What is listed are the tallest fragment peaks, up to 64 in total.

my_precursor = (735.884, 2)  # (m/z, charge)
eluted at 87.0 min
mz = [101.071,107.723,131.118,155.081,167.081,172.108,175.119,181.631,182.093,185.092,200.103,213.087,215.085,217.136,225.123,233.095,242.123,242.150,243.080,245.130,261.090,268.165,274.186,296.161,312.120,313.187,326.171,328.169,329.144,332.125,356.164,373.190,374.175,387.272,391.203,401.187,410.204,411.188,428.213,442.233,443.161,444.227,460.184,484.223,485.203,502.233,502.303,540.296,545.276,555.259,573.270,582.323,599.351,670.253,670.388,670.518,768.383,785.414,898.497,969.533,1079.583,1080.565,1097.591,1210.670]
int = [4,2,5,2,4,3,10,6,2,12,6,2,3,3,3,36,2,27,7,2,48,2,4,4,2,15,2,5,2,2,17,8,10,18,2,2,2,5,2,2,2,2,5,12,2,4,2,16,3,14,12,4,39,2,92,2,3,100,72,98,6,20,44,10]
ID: EMIQAIDAPDIVR - 0.99
Formula: C63H107N17O21S
Calculated monoisotopic mass: 1469.7548 Da
Explained intensity: 91%
Backbone bonds with an ion: 11 of 12
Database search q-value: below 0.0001
Order not fixed by the main ion series: E1-M2
Ions assigned: y1 +R (175.12) | y2 +V (274.19) | y3 +I (387.27) | y4 +D (502.30) | y5 +P (599.35) | y6 +A (670.39) | y7 +D (785.41) | y8 +I (898.50) | y9 +A (969.53) | y10 +Q (1097.59) | y11 +I (1210.67) | b2 +EM (261.09) | b3 +I (374.18) | b4 +Q (502.23) | b5 +A (573.27) | y5-NH3 (582.32) | y7-NH3 (768.38) | y10-H2O (1079.58) | y10-NH3 (1080.57) | y10-H2O++ (540.30) | b2-H2O (243.08) | b3-H2O (356.16) | b4-H2O (484.22) | b4-NH3 (485.20) | b5-H2O (555.26) | a2 (233.10) | a5 (545.28) | internal QA-CO (172.11) | internal PD-CO (185.09) | internal QA (200.10) | internal PD (213.09) | internal MI-CO (217.14) | internal IQ (242.15) | internal MI (245.13) | internal IQA (313.19) | internal PDI (326.17) | internal MIQ (373.19) | internal QAID (428.21) | internal MIQA (444.23) | Imm-Q (101.07)

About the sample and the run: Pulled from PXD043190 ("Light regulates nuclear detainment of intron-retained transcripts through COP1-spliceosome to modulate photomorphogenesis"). The biological source of the sample is Arabidopsis thaliana. Cleaved with trypsin. MS/MS on Orbitrap Fusion, fragmentation by HCD.